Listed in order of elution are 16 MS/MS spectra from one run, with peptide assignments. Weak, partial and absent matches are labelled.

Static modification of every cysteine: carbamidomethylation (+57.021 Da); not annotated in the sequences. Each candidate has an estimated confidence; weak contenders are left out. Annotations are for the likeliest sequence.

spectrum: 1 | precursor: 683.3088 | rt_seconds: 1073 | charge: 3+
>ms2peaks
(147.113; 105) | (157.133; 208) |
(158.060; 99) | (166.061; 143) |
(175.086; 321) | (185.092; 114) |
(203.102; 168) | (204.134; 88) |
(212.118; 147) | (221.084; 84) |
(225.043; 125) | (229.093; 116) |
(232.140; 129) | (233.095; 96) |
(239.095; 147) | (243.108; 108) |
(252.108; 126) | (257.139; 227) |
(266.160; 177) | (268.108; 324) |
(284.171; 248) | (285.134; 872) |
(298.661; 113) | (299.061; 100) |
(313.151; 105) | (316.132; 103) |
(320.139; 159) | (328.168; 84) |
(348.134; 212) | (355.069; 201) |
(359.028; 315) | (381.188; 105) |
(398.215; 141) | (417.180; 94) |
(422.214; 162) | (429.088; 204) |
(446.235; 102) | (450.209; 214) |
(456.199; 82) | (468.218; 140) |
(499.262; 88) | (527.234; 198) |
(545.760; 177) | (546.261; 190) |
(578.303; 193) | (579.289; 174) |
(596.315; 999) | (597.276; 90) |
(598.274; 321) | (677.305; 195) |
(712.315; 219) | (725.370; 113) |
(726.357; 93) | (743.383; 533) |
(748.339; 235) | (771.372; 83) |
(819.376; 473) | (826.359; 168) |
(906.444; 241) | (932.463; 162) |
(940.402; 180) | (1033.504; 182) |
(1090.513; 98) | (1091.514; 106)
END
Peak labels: none
Suggested sequence: no reliable match
Part of the spectrum fits: TTMTLAACANQGK/2 at m/z 683.83, with 147.113 [y1], 203.102 [b2], 204.134 [y2], 446.235 [y4], 677.305 [y6], 748.339 [y7], 819.376 [y8], 932.463 [y9], 1033.504 [y10]

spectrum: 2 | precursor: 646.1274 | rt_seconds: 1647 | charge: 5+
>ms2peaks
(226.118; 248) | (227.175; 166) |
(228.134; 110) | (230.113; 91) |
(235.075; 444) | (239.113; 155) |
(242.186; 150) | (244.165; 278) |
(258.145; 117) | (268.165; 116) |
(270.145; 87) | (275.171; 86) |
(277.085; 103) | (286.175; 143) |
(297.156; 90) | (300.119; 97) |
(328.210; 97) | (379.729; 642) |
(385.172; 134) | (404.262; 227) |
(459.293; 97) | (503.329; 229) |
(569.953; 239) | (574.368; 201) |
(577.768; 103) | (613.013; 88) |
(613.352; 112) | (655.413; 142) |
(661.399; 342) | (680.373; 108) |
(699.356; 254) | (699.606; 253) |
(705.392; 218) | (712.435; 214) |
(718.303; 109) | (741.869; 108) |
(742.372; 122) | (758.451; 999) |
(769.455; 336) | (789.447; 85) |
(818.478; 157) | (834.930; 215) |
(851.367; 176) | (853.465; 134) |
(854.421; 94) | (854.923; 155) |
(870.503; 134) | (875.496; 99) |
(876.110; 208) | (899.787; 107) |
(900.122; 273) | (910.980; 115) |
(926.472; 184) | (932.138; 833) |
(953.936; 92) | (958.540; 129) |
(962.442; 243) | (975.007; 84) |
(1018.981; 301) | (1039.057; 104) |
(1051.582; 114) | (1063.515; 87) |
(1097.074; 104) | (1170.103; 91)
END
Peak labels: none
Suggested sequence: not identified

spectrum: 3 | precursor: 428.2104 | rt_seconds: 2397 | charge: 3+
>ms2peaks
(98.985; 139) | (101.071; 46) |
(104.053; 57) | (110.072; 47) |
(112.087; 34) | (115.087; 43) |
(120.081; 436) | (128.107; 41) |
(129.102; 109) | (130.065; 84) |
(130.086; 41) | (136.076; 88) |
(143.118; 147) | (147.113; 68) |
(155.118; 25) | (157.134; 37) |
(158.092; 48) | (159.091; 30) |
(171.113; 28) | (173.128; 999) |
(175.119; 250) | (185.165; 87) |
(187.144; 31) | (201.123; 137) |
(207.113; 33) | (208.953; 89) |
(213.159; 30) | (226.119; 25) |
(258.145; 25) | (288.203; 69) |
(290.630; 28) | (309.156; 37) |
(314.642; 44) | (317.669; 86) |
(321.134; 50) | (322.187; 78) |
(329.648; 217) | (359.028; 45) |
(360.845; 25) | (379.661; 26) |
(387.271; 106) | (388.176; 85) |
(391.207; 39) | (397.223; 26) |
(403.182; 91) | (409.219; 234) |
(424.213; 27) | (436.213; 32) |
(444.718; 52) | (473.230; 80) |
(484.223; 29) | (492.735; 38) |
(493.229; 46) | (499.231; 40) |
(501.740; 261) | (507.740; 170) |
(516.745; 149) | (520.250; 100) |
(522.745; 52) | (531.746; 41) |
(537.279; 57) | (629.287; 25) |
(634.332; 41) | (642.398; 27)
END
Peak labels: none
Suggested sequence: no peptide assigned

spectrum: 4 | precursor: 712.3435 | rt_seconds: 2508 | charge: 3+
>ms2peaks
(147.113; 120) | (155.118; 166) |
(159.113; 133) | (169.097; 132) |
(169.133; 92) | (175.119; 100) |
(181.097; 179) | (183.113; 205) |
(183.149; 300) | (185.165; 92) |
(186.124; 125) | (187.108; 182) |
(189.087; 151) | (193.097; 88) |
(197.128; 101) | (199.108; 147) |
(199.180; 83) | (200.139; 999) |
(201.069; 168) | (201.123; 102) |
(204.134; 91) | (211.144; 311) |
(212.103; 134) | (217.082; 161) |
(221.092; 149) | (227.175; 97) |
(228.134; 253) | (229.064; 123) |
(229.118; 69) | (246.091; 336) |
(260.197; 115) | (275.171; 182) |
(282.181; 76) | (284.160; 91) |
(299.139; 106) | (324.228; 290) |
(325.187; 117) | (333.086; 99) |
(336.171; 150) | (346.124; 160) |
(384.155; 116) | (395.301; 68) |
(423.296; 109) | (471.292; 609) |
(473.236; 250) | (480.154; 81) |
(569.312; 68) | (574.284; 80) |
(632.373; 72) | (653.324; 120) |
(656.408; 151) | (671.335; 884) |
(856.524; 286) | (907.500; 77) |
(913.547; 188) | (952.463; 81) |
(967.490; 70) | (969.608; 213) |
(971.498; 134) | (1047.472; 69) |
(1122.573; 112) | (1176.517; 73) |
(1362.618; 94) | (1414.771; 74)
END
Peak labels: none
Suggested sequence: unidentified

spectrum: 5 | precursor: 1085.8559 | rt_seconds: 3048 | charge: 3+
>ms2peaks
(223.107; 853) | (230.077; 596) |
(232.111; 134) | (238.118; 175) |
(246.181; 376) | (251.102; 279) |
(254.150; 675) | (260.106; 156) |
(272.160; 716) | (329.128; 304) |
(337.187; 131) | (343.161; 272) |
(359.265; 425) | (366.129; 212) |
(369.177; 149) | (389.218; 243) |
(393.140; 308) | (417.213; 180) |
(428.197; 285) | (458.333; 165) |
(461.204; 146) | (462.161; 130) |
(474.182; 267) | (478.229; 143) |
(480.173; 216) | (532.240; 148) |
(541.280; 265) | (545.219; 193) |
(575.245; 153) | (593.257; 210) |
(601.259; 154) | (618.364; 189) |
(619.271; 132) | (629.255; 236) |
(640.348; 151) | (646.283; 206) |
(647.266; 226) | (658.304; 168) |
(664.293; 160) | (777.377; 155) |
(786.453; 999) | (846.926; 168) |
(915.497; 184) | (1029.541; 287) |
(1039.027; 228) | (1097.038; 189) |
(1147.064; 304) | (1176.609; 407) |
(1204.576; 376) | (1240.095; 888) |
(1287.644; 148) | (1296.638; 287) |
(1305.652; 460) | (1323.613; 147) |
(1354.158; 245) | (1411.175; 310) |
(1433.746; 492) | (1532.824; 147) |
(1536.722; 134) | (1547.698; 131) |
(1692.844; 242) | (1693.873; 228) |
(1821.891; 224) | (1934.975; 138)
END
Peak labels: none
Suggested sequence: no reliable match

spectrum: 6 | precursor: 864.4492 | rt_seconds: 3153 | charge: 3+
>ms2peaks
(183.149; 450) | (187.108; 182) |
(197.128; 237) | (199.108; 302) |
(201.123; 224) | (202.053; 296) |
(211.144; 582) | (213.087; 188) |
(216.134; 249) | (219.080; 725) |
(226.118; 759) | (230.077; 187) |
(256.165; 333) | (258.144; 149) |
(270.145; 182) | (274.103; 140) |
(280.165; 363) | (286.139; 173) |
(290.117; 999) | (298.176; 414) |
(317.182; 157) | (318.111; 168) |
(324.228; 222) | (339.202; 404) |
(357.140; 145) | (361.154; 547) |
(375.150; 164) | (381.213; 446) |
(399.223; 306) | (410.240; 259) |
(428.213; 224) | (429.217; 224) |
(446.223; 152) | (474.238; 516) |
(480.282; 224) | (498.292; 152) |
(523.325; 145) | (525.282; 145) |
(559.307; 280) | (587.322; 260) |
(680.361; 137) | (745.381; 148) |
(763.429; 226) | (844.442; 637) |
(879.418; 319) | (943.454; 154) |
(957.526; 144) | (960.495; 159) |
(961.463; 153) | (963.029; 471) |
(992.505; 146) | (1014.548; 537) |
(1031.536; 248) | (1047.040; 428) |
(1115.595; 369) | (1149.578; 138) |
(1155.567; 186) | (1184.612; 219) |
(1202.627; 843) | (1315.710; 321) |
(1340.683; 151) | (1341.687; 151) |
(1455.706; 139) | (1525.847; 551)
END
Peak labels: 187.108 [b2], 270.145 [b3-H2O], 745.381 [b8], 960.495 [y9], 1031.536 [y10]
Suggested sequence: SVTIDGATNVNIEFVADNGDVTVLK - 0.60

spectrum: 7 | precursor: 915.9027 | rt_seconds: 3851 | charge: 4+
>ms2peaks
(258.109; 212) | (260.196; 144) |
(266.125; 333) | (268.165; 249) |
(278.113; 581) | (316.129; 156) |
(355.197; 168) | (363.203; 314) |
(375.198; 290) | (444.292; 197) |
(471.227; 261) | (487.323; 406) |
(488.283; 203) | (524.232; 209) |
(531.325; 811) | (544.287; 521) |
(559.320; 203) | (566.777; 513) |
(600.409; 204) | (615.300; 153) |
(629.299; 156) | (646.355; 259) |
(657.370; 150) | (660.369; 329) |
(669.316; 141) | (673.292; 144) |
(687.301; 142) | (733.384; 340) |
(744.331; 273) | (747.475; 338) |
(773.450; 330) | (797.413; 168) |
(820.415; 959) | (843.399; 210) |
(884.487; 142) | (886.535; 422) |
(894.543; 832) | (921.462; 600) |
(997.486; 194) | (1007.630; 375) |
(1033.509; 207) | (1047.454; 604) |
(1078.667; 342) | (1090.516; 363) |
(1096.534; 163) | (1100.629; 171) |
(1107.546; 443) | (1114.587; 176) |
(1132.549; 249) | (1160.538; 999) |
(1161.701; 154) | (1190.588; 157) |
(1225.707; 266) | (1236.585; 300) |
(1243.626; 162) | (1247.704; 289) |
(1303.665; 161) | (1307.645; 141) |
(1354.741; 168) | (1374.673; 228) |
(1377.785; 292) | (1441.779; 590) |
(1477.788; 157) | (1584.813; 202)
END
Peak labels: none
Suggested sequence: unidentified

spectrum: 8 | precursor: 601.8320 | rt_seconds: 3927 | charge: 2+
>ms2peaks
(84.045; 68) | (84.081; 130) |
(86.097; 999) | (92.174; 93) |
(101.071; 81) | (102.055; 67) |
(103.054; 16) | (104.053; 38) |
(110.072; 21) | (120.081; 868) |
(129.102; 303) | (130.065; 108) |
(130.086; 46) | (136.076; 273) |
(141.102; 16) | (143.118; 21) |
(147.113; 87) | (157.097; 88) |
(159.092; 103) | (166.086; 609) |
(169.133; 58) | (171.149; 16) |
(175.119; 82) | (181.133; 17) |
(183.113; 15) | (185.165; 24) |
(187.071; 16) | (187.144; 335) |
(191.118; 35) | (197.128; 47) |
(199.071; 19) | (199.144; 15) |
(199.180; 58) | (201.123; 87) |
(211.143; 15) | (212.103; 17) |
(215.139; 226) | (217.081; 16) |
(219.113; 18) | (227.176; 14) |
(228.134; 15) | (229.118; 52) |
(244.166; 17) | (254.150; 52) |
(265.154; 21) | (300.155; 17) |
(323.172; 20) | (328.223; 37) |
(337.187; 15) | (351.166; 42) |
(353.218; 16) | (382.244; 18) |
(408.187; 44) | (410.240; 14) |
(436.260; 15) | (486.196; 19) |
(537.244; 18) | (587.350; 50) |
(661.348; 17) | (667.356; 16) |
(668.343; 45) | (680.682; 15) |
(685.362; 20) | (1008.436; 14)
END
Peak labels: none
Suggested sequence: not identified

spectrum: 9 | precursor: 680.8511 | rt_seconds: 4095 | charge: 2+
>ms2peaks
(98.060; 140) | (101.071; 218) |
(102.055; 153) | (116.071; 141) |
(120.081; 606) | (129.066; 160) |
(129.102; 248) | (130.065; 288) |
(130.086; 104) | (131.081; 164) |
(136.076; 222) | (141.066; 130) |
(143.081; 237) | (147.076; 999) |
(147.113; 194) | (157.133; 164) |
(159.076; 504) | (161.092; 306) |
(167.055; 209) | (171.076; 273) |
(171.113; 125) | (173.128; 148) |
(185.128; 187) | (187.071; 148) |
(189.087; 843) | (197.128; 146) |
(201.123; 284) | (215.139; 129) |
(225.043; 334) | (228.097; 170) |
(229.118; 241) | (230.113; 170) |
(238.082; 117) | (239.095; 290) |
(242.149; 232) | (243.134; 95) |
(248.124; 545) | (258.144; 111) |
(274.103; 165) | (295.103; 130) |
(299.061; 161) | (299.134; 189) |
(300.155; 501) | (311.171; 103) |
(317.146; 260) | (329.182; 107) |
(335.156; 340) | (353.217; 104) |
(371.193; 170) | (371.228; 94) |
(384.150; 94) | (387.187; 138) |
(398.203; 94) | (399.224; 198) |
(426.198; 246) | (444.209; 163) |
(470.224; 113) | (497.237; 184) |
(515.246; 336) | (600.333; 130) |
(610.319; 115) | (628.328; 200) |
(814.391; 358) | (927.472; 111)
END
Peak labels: none
Suggested sequence: not identified

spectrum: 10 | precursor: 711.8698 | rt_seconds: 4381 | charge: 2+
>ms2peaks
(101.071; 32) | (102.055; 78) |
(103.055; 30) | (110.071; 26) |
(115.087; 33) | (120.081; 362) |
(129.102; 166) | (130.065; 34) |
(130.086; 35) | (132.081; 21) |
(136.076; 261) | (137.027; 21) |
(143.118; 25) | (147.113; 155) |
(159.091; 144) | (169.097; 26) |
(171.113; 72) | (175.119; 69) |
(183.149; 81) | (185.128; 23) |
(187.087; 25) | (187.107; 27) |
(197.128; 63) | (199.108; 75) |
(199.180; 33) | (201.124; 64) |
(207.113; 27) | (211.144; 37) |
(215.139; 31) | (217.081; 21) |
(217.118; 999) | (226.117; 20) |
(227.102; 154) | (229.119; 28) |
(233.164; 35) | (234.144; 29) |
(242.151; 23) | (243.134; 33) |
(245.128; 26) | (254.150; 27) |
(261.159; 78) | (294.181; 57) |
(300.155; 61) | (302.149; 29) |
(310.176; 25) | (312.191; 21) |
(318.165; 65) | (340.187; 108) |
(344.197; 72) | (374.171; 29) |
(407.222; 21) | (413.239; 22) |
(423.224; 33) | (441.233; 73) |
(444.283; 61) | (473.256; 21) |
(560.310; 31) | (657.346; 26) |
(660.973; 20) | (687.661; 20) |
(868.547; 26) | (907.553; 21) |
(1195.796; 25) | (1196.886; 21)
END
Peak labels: none
Suggested sequence: unassigned

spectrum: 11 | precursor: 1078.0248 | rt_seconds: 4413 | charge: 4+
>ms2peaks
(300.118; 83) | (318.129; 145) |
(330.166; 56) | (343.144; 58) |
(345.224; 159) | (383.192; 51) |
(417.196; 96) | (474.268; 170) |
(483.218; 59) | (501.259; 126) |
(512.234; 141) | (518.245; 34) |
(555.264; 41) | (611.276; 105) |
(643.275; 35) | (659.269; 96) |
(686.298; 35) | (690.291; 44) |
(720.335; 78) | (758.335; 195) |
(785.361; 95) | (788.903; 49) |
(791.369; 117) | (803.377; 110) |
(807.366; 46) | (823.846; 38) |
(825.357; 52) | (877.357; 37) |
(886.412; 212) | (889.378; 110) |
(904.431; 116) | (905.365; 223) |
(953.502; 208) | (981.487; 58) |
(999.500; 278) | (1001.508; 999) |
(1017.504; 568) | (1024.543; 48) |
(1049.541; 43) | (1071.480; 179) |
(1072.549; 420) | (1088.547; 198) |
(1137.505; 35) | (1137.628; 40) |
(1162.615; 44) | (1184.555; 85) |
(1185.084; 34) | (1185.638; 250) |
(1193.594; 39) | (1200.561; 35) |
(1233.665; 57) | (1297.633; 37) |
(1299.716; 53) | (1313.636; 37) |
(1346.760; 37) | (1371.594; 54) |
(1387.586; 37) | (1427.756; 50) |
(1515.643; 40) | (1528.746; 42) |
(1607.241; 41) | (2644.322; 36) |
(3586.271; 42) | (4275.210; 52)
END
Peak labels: none
Suggested sequence: unidentified

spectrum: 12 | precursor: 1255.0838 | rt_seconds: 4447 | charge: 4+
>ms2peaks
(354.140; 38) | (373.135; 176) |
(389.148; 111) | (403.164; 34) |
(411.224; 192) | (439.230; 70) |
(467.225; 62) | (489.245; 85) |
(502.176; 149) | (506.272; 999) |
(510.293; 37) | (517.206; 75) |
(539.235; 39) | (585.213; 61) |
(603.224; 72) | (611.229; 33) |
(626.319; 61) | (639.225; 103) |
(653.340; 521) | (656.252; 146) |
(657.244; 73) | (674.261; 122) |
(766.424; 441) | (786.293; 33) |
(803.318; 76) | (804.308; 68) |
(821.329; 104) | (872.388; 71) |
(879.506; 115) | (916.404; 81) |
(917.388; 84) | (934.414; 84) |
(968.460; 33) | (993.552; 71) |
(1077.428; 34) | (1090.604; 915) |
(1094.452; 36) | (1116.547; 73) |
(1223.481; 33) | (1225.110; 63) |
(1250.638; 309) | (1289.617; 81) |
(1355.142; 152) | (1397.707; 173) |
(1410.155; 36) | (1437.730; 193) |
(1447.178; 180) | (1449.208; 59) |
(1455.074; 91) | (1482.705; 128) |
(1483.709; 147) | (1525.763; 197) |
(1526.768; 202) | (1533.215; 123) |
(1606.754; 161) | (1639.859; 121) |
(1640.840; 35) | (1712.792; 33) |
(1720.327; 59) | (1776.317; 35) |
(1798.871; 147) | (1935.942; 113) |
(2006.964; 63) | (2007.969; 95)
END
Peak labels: none
Suggested sequence: unknown

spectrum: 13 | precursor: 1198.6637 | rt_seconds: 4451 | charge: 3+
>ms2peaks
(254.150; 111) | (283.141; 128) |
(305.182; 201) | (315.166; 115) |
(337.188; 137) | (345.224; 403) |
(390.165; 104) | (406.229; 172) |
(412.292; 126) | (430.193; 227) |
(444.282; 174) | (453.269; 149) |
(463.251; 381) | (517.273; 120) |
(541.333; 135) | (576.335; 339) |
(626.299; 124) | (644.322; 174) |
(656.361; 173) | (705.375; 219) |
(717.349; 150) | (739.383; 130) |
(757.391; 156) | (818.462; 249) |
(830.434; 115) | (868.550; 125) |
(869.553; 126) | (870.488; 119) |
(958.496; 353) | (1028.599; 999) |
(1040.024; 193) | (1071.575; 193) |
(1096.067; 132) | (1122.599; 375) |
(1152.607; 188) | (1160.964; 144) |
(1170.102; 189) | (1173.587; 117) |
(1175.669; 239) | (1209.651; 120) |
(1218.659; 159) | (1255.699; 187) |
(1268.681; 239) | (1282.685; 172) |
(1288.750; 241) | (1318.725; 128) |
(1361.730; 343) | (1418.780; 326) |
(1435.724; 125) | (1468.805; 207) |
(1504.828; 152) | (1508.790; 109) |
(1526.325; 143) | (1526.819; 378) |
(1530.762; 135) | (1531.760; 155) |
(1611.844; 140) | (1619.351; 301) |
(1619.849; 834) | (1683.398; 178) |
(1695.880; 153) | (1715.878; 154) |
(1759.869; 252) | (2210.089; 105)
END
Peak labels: none
Suggested sequence: no confident match

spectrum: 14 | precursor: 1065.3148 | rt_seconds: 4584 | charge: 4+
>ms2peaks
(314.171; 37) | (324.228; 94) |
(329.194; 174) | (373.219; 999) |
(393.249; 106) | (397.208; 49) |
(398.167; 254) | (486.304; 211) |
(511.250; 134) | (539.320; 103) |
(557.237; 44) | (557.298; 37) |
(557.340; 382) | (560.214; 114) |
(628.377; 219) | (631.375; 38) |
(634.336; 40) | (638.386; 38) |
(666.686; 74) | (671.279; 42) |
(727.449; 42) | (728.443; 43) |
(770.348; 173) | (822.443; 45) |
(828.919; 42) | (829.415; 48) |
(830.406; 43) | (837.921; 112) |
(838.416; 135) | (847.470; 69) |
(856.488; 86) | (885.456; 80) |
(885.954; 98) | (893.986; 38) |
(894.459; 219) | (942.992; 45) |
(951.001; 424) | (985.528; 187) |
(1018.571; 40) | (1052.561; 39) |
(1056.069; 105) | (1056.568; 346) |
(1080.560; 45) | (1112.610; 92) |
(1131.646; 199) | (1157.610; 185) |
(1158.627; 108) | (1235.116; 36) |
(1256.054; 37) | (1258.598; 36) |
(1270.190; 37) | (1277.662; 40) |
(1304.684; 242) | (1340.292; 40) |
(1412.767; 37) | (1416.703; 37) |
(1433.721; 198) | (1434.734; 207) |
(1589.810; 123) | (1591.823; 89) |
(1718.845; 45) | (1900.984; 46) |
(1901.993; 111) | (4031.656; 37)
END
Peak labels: none
Suggested sequence: unknown

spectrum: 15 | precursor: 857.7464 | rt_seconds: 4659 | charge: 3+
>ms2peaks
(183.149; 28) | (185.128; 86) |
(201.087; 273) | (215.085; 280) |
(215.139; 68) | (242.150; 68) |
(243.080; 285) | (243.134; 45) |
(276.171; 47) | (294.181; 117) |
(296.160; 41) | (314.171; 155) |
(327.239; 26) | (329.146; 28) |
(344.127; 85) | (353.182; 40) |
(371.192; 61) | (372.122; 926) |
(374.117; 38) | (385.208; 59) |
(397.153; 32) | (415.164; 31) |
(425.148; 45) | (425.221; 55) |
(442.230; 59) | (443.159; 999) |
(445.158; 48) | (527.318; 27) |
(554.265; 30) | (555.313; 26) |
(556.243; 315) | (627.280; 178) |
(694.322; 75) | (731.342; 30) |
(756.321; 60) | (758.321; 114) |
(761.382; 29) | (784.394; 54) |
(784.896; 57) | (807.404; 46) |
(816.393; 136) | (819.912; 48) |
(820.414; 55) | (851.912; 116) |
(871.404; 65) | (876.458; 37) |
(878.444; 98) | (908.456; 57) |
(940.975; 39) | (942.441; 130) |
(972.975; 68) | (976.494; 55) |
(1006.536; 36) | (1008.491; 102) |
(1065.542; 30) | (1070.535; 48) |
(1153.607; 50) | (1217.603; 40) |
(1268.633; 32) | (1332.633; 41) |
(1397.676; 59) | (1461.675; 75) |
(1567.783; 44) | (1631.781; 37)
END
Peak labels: none
Suggested sequence: unassigned

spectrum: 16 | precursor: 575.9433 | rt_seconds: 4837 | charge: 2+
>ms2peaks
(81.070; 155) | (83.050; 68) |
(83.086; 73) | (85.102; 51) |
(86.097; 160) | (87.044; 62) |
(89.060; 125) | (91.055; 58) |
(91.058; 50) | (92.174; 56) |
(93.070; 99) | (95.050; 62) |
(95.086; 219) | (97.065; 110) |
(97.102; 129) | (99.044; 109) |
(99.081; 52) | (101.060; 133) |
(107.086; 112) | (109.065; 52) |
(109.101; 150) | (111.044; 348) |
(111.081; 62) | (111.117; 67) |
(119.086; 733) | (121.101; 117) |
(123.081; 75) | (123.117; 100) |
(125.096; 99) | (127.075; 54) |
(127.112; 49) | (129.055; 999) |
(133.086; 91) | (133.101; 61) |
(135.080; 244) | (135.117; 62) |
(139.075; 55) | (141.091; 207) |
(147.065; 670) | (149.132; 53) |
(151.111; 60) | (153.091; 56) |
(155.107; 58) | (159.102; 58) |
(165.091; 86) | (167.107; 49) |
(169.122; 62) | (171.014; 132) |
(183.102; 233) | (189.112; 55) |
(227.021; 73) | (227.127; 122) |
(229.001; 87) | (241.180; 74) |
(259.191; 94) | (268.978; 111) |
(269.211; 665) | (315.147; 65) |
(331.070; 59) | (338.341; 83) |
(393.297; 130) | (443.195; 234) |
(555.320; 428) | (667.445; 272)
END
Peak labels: none
Suggested sequence: unassigned

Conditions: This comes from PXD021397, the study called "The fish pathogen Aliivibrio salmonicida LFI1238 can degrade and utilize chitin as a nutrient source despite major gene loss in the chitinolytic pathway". The sample originates from Aliivibrio salmonicida LFI1238. The sample: strain: LFI1238; medium: minimal medium with 1% beta-chitin as sole carbon source; time: mid-exponential phase. Cleavage enzyme: trypsin. Recorded with HCD fragmentation (instrument: Q Exactive).